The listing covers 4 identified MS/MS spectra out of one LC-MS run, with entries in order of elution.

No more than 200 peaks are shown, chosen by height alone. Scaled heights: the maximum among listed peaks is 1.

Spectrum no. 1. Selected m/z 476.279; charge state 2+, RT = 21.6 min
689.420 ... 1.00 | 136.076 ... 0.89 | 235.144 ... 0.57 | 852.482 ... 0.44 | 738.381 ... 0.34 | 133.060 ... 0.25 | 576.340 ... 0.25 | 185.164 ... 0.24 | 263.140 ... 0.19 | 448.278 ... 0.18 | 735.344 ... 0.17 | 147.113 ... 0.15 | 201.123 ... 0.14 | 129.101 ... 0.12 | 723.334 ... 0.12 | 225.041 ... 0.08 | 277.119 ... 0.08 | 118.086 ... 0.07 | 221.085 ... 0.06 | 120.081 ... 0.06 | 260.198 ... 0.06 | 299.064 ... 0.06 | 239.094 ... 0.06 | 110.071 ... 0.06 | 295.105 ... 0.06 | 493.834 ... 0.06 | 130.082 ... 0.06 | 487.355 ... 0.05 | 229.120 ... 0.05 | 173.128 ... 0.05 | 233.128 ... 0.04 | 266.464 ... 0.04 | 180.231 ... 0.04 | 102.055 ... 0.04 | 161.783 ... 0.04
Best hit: VYLQTSLK (confidence 0.99)
Chemical formula: C44H74N10O13
Annotated peaks: 689.420 y6, 136.076 immonium Y, 235.144 a2, 852.482 y7, 576.340 y5, 263.140 b2, 448.278 y4, 147.113 y1, 201.123 SL internal, 129.101 y1-H2O, 260.198 y2, 173.128 SL-CO internal

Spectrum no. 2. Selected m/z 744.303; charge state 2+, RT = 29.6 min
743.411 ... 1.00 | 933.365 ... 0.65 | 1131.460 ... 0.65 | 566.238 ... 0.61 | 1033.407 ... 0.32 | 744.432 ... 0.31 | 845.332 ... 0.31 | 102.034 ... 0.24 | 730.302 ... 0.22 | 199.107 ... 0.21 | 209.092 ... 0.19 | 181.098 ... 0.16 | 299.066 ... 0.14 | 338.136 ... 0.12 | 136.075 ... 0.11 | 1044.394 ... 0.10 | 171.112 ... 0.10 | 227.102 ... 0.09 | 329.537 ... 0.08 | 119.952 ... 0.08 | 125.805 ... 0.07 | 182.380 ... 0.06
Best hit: EPEPTSDTC[+45.9877]GFTR with an M+2 precursor (confidence 0.90)
Chemical formula: C60H92N16O24S2; From protein: Pappalysin-2 (PAPPA2, Q9BXP8)
Annotated peaks: 1033.407 y9, 845.332 y7, 730.302 y6, 199.107 a2, 209.092 b2-H2O, 338.136 b3-H2O, 227.102 b2

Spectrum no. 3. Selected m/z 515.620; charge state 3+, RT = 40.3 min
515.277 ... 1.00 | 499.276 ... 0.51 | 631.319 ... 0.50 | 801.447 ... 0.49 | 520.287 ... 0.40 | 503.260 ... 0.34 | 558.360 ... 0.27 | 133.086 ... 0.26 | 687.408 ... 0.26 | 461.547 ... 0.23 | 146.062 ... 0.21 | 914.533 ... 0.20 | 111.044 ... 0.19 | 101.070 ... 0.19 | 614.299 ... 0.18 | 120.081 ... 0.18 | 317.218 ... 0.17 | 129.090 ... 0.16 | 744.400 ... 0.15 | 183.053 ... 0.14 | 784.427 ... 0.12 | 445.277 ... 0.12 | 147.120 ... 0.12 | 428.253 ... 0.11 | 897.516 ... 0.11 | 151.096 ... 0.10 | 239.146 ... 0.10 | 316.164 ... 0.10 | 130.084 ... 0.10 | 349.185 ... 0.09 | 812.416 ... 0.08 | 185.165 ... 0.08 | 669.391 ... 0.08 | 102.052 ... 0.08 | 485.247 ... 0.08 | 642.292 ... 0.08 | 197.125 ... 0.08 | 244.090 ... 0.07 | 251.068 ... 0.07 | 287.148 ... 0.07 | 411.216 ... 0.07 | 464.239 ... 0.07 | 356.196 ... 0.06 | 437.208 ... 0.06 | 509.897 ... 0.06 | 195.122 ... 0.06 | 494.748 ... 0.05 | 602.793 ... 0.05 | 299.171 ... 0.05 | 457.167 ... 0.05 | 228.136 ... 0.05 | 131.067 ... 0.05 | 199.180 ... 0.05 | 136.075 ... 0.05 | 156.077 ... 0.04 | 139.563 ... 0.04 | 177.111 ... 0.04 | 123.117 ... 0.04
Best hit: [+26.0157]-KGGSFQLNELQGLK (confidence 0.85); or anything else (confidence 0.15)
From protein: Lactotransferrin (LTF, P02788)
Annotated peaks: 631.319 b6, 801.447 y7, 503.260 b5, 558.360 y5, 687.408 y6, 914.533 y8, 101.070 immonium Q, 614.299 b6-NH3, 120.081 immonium F, 317.218 y3, 744.400 b7, 784.427 y7-NH3, 445.277 y4, 428.253 y4-NH3, 316.164 b6(2+), 130.084 y1-NH3, 669.391 y6-H2O, 485.247 b5-H2O, 356.196 b4, 299.171 LQG internal, 228.136 LN internal

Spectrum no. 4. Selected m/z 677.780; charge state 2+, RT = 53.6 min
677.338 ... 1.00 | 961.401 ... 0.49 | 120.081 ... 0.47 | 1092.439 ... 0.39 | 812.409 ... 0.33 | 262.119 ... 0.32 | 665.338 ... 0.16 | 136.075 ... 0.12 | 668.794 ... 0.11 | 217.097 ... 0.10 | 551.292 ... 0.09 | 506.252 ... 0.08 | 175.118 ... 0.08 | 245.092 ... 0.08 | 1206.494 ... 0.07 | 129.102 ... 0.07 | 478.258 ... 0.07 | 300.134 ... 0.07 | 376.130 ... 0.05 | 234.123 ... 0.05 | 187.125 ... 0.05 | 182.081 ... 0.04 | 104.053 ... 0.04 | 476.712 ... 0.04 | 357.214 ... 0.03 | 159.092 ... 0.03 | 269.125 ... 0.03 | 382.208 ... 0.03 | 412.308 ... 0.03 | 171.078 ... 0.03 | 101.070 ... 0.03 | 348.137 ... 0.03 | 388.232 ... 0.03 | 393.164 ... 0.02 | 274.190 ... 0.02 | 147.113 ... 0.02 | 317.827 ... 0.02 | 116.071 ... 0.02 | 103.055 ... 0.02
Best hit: FNMC[+45.9877]FNYNVR with an M+1 precursor (confidence 0.99)
Chemical formula: C59H84N16O15S3; From protein: Mucin-5B (MUC5B, Q9HC84)
Annotated peaks: 961.401 y7, 120.081 immonium F, 1092.439 y8, 812.409 y6, 262.119 b2, 665.338 y5, 136.075 immonium Y, 551.292 y4, 175.118 y1, 245.092 b2-NH3, 1206.494 y9, 376.130 b3-NH3, 234.123 a2, 104.053 immonium M, 388.232 y3, 393.164 b3, 274.190 y2

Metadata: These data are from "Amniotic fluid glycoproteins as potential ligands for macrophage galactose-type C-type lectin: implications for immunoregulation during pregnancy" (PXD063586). The sample analysed here came from Homo sapiens. Conditions of this sample: material: amniotic fluid. Digestion: trypsin. Source instrument: Orbitrap Exploris 480.